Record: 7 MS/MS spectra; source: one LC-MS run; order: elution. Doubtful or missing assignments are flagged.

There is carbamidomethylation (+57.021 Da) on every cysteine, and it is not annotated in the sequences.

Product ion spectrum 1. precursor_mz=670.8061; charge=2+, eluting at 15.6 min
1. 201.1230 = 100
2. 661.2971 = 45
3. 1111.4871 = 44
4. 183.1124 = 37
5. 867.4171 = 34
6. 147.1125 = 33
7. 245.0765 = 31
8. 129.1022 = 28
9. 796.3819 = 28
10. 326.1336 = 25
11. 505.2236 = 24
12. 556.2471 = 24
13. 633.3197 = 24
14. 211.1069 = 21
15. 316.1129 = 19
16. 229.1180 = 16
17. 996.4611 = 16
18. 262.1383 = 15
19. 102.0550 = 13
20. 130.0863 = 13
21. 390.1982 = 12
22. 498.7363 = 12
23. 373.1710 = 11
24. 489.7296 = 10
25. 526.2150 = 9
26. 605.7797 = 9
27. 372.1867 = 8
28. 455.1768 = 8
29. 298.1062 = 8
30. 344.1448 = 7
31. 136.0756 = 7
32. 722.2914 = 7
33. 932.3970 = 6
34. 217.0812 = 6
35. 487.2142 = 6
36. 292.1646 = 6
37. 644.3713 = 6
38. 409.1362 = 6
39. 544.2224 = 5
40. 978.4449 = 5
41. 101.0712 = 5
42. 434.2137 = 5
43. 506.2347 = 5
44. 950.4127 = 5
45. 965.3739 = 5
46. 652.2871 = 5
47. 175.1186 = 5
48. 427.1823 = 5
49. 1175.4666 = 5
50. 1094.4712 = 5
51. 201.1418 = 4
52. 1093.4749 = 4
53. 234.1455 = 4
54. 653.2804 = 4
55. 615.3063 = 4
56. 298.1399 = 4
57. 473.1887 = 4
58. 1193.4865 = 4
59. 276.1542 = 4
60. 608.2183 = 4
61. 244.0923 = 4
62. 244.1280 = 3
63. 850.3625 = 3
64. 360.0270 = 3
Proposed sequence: EVDEAYKDQDK as its M+1 isotope
Probability: 99%
Explained intensity: 86% | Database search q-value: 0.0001 | Protein: Alpha-1,4 glucan phosphorylase (AXG93_1335s1250, A0A176W7D3) | Residues: 802-812 | Taxon: Marchantia polymorpha | Measured neutral mass: 1339.598 Da (M+1 peak)
Fragment assignments: 101.0712 -> imm. Q; 102.0550 -> a1+; 129.1022 -> y1-H2O+; 130.0863 -> y1-NH3+; 136.0756 -> imm. Y; 147.1125 -> y1+; 201.1230 -> a2+; 211.1069 -> b2-H2O+; 217.0812 -> int(DE-CO); 229.1180 -> b2+; 244.0923 -> int(DQ); 244.1280 -> y2-H2O+; 245.0765 -> int(DE); 262.1383 -> y2+; 292.1646 -> int(YK); 316.1129 -> int(DEA); 326.1336 -> b3-H2O+; 344.1448 -> b3+; 372.1867 -> y3-H2O+; 373.1710 -> y3-NH3+; 390.1982 -> y3+; 434.2137 -> y7++; 455.1768 -> b4-H2O+; 473.1887 -> b4+; 487.2142 -> y4-H2O+; 489.7296 -> y8-H2O++; 498.7363 -> y8++; 505.2236 -> y4+; 526.2150 -> b5-H2O+; 544.2224 -> b5+; 556.2471 -> y9++; 605.7797 -> y10++; 615.3063 -> y5-H2O+; 633.3197 -> y5+; 661.2971 -> prec-H2O++; 796.3819 -> y6+; 867.4171 -> y7+; 932.3970 -> b8-H2O+; 950.4127 -> b8+; 978.4449 -> y8-H2O+; 996.4611 -> y8+; 1093.4749 -> y9-H2O+; 1094.4712 -> y9-NH3+; 1111.4871 -> y9+; 1193.4865 -> b10+

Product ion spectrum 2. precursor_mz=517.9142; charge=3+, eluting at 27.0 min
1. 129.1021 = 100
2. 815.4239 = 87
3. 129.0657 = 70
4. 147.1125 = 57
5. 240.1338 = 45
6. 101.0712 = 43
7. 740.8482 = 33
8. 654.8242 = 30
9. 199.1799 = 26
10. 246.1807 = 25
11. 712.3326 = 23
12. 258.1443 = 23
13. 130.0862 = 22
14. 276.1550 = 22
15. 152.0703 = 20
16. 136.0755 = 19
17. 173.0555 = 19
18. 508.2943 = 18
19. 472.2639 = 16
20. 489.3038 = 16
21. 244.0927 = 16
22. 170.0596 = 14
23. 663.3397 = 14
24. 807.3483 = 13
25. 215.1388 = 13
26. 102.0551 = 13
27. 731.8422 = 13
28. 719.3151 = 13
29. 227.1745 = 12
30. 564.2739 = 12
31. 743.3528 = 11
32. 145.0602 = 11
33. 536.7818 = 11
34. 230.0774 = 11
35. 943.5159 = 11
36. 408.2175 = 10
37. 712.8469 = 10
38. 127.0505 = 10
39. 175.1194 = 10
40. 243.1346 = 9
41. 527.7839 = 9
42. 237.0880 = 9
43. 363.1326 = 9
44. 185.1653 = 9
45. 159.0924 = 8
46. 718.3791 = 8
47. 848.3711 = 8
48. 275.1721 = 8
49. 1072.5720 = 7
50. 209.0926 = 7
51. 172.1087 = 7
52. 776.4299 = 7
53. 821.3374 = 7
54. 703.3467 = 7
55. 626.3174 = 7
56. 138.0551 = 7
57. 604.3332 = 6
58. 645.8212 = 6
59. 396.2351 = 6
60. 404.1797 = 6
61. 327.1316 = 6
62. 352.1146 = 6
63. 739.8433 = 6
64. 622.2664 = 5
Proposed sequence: none found
Measured neutral mass: 1550.721 Da

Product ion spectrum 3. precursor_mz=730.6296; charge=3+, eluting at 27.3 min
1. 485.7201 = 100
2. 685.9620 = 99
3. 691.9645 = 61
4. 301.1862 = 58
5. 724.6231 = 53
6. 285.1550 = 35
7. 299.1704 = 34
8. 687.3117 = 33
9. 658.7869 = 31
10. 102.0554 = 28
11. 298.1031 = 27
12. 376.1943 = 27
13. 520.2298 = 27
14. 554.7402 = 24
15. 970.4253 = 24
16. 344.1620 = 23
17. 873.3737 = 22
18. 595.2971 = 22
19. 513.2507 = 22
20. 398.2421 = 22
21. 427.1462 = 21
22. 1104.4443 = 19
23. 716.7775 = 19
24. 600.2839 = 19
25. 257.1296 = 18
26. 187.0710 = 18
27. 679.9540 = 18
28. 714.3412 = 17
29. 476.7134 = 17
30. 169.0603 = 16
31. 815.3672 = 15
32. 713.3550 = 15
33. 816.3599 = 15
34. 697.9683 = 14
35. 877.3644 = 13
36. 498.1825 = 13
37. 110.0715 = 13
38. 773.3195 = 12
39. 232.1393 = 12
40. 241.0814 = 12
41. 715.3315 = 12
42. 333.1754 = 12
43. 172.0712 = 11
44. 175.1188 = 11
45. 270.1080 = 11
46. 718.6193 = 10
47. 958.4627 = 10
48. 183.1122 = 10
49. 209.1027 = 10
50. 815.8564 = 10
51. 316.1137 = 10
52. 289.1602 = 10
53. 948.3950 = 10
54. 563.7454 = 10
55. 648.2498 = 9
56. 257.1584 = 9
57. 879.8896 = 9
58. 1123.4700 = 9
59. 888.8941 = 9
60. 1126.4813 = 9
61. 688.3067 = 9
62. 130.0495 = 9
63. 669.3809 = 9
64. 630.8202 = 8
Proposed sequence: EGEEAELHASS[Phospho]PGESSHSGGR
Probability: 95%
Explained intensity: 52% | Protein: Uncharacterized protein (AXG93_2381s1380, A0A176VQ56) | Residues: 38-58 | Taxon: Marchantia polymorpha | Measured neutral mass: 2188.867 Da
Fragment assignments: 102.0554 -> a1+; 110.0715 -> imm. H; 169.0603 -> b2-H2O+; 175.1188 -> y1+; 187.0710 -> b2+; 209.1027 -> int(HA); 232.1393 -> y2+; 257.1296 -> y5++; 289.1602 -> y3+; 298.1031 -> b3-H2O+; 316.1137 -> b3+; 344.1620 -> y7++; 376.1943 -> y4+; 427.1462 -> b4-H2O+; 476.7134 -> y10-H2O++; 485.7201 -> y10++; 498.1825 -> b5-H2O+; 513.2507 -> y5+; 520.2298 -> y11-H3PO4++; 563.7454 -> y12-H3PO4++; 600.2839 -> y6+; 648.2498 -> y13++; 687.3117 -> y7+; 697.9683 -> prec-H3PO4+++; 716.7775 -> y14++; 724.6231 -> prec-H2O+++; 773.3195 -> y15++; 816.3599 -> y8+; 873.3737 -> y9+; 877.3644 -> b8-H2O+; 888.8941 -> y18-H3PO4++; 948.3950 -> b9-H2O+; 970.4253 -> y10+; 1126.4813 -> y12-H3PO4+

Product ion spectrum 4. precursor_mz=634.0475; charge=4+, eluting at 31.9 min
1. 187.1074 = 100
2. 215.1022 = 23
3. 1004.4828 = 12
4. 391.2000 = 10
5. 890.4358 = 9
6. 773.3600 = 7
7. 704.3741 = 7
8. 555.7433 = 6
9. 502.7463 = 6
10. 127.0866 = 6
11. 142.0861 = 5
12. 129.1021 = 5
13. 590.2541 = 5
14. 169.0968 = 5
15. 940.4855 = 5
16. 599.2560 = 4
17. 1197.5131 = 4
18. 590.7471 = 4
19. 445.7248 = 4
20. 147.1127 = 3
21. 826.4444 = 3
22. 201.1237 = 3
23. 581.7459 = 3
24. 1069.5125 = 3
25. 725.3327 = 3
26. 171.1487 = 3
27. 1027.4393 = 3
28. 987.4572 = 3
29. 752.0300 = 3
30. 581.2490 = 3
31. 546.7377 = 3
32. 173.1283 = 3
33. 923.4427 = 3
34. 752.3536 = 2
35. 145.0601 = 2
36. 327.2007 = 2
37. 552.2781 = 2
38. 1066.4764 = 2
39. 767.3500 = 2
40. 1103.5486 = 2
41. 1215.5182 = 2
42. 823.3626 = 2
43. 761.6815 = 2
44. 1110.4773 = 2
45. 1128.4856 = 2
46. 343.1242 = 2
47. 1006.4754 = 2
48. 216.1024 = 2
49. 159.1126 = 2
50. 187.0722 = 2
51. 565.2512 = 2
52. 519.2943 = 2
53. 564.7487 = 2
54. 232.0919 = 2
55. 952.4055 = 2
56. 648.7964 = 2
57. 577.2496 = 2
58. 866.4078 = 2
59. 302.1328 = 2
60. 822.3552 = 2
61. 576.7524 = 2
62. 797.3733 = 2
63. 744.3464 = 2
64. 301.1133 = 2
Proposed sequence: DVSGSELNHSTNTSVNGEANKPM[Oxidation]K as its M+1 isotope
Probability: 80%
Could also be: another sequence or form (confidence 20%)
Measured neutral mass: 2532.161 Da (M+1 peak)
Fragment assignments: 129.1021 -> y1-H2O+; 145.0601 -> int(SG); 147.1127 -> y1+; 187.0722 -> int(GE); 187.1074 -> a2+; 215.1022 -> b2+; 232.0919 -> int(SGS); 301.1133 -> int(NGE); 302.1328 -> b3+; 327.2007 -> y3-CH4SO+; 391.2000 -> y3+; 445.7248 -> y8++; 502.7463 -> y9++; 519.2943 -> y4+; 552.2781 -> y10++; 555.7433 -> b11-NH3++; 704.3741 -> y6+; 725.3327 -> y20+++; 744.3464 -> y21+++; 773.3600 -> y22+++; 797.3733 -> y15++; 826.4444 -> y8-CH4SO+; 890.4358 -> y8+; 940.4855 -> y9-CH4SO+; 987.4572 -> y9-NH3+; 1004.4828 -> y9+; 1103.5486 -> y10+; 1110.4773 -> b11-NH3+

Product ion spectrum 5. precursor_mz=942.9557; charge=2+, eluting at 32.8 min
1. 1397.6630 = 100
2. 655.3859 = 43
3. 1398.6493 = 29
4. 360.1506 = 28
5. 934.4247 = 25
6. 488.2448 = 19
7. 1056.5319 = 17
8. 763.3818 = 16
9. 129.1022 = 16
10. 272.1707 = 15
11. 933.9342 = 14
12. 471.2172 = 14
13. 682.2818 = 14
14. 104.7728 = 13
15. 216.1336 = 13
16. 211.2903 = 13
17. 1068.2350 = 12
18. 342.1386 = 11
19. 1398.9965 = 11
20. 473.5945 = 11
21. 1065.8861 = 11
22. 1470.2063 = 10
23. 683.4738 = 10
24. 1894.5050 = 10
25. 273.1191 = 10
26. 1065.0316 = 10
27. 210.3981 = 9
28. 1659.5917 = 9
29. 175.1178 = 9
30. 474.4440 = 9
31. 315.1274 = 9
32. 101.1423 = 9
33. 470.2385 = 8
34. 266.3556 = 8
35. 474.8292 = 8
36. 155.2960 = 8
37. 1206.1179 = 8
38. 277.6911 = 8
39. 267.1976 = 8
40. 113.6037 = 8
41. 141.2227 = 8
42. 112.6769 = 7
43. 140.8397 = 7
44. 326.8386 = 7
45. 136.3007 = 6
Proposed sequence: TGNSKPEDSAQN[Deamidated]GAAALPR
Probability: 90%
Explained intensity: 48% | Measured neutral mass: 1883.897 Da
Fragment assignments: 175.1178 -> y1+; 216.1336 -> int(SK); 272.1707 -> y2+; 273.1191 -> b3+; 315.1274 -> int(AQN[Deamidated]); 342.1386 -> b4-H2O+; 360.1506 -> b4+; 470.2385 -> b5-H2O+; 471.2172 -> b5-NH3+; 488.2448 -> b5+; 655.3859 -> y7+; 763.3818 -> y15++; 1056.5319 -> y11+; 1397.6630 -> y14+

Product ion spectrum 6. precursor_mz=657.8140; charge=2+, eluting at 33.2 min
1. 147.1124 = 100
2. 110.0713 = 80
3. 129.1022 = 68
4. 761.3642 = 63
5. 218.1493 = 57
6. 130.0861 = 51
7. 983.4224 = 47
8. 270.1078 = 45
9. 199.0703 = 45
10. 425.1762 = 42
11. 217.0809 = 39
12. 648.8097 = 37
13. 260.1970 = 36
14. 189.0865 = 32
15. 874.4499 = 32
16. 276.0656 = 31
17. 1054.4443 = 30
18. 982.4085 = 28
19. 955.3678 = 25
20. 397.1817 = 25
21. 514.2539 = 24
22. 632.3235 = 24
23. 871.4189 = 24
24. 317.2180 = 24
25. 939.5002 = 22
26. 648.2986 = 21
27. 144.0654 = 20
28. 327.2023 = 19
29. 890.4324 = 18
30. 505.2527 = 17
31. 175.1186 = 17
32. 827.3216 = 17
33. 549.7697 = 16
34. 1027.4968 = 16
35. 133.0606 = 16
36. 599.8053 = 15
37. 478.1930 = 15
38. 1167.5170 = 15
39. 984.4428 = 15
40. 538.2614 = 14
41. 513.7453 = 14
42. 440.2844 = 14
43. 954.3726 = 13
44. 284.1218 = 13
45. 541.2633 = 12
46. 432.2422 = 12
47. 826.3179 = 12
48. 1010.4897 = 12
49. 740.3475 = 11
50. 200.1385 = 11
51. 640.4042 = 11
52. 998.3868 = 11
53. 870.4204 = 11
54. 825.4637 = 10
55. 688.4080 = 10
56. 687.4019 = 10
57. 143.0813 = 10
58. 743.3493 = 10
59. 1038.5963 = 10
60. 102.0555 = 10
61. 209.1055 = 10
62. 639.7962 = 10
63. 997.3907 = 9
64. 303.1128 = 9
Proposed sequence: DTAH[Oxidation]IEAEDVAK
Probability: 30%
Could also be: another sequence or form (confidence 70%)
Measured neutral mass: 1313.613 Da
Fragment assignments: 102.0555 -> imm. E; 110.0713 -> imm. H; 129.1022 -> y1-H2O+; 130.0861 -> y1-NH3+; 147.1124 -> y1+; 189.0865 -> a2+; 199.0703 -> b2-H2O+; 200.1385 -> y2-H2O+; 217.0809 -> b2+; 218.1493 -> y2+; 270.1078 -> b3-H2O+; 317.2180 -> y3+; 432.2422 -> y4+; 505.2527 -> y9-H2O++; 514.2539 -> y9++; 541.2633 -> y10-NH3++; 549.7697 -> y10++; 632.3235 -> y6+; 648.8097 -> prec-H2O++; 743.3493 -> y7-H2O+; 761.3642 -> y7+; 874.4499 -> y8+; 998.3868 -> b9+; 1010.4897 -> y9-NH3+; 1027.4968 -> y9+

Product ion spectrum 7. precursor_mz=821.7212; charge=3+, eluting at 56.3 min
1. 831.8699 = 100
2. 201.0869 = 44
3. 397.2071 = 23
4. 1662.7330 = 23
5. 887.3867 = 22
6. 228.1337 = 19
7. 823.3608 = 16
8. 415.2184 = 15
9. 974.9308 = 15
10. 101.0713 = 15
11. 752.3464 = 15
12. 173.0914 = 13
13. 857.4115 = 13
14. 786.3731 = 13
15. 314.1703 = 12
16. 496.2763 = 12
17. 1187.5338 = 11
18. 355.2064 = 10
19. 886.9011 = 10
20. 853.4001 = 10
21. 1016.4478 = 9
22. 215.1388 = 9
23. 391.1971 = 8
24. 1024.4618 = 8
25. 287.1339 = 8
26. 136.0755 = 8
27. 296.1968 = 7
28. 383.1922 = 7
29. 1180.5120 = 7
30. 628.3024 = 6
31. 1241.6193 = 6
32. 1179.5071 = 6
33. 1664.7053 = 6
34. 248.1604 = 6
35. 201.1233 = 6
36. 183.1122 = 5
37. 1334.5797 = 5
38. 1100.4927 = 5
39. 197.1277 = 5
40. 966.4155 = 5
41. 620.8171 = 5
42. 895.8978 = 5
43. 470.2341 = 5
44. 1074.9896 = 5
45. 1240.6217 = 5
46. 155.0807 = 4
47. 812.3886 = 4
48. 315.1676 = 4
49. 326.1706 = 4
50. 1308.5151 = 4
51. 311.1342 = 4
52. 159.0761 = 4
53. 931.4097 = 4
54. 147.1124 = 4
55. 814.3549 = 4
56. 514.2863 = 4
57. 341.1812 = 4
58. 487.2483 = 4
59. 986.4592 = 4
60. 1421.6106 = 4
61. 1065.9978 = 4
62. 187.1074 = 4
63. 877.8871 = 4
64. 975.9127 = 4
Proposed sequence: AEITVSAQPGSSFSNEAGTSADHAK as its M+1 isotope
Probability: 99%
Explained intensity: 73% | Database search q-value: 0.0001 | Measured neutral mass: 2462.142 Da (M+1 peak)
Fragment assignments: 101.0713 -> imm. Q; 147.1124 -> y1+; 155.0807 -> int(PG); 159.0761 -> int(SA); 173.0914 -> a2+; 187.1074 -> int(VS); 197.1277 -> int(IT-H2O); 201.0869 -> b2+; 201.1233 -> y2-NH3+; 215.1388 -> int(IT); 287.1339 -> int(SAQ); 314.1703 -> b3+; 355.2064 -> y3+; 397.2071 -> b4-H2O+; 415.2184 -> b4+; 470.2341 -> y4+; 496.2763 -> b5-H2O+; 514.2863 -> b5+; 628.3024 -> y6+; 786.3731 -> y8+; 823.3608 -> y17-NH3++; 831.8699 -> y17++; 857.4115 -> y9+; 886.9011 -> y18-H2O++; 887.3867 -> y18-NH3++; 895.8978 -> y18++; 931.4097 -> y19++; 966.4155 -> y20-NH3++; 974.9308 -> y20++; 986.4592 -> y10+; 1024.4618 -> y21++; 1074.9896 -> y22++; 1100.4927 -> y11+; 1187.5338 -> y12+; 1334.5797 -> y13+; 1421.6106 -> y14+; 1662.7330 -> y17+

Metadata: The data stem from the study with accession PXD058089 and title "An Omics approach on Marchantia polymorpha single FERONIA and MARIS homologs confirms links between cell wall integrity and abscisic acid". The sample was sourced from Marchantia polymorpha. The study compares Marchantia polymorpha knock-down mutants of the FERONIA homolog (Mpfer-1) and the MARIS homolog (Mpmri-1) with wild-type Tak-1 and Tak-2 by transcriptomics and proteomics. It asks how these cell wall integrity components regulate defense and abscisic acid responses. Conditions of this sample: run type: fraction series; material: thallus with rhizoids; pooled conditions: Tak-1, Tak-2, Mpfer-1, Mpmri-1; extract: strong cation exchange fractionation; fraction: SCX fraction 5. The protease here was trypsin. The mass spectrometer used was Q Exactive Plus, with HCD as the fragmentation method.